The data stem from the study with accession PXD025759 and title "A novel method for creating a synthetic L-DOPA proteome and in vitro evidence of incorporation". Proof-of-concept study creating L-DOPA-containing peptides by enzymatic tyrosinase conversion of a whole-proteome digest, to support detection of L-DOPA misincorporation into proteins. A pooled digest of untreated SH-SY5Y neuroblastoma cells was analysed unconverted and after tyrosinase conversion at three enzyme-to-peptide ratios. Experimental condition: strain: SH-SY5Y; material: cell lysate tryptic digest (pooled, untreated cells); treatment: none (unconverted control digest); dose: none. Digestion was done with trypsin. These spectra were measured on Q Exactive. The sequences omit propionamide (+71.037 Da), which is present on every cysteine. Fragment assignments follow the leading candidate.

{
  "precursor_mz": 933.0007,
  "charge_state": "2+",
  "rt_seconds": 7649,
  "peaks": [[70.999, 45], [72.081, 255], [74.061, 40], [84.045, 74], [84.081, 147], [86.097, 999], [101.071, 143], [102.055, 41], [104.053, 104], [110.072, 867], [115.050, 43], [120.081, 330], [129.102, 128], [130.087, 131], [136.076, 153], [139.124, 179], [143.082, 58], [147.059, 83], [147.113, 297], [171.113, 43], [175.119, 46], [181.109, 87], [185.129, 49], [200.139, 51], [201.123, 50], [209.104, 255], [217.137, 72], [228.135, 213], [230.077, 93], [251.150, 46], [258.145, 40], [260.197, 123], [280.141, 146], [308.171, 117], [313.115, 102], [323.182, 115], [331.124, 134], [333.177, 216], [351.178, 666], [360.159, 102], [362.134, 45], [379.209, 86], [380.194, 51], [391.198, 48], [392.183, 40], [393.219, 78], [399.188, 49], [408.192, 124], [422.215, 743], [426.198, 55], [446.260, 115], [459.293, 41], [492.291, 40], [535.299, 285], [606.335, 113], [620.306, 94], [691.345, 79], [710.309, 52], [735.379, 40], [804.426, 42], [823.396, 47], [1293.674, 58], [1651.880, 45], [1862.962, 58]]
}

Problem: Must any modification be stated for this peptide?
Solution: Yes, the peptide bears carbamylation on the N-terminus.

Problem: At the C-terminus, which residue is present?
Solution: K, that is, lysine.

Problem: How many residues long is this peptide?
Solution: It has 18 residues.

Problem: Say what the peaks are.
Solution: 72.081 = imm(V) | 84.045 = imm(E-H2O) | 84.081 = imm(K-NH3) | 86.097 = imm(L/I) | 102.055 = imm(E) | 110.072 = imm(H) | 129.102 = y1-H2O | 130.087 = y1-NH3 | 143.082 = b1 | 147.113 = y1 | 171.113 = int. GL | 181.109 = int. AH-CO | 185.129 = int. AL | 209.104 = int. AH | 228.135 = int. GLG | 258.145 = y2-H2O | 280.141 = int. AHA | 323.182 = a3 | 333.177 = y3 | 351.178 = b3 | 422.215 = b4 | 446.260 = y4 | 535.299 = b5 | 606.335 = b6 | 620.306 = y5 | 691.345 = y6 | 735.379 = b7 | 804.426 = y7 | 1651.880 = y16

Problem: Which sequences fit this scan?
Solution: (+43.01)-VAHALAEGLGVIACIGEK [0.85]

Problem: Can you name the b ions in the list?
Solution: b1, b3, b4, b5, b6 and b7.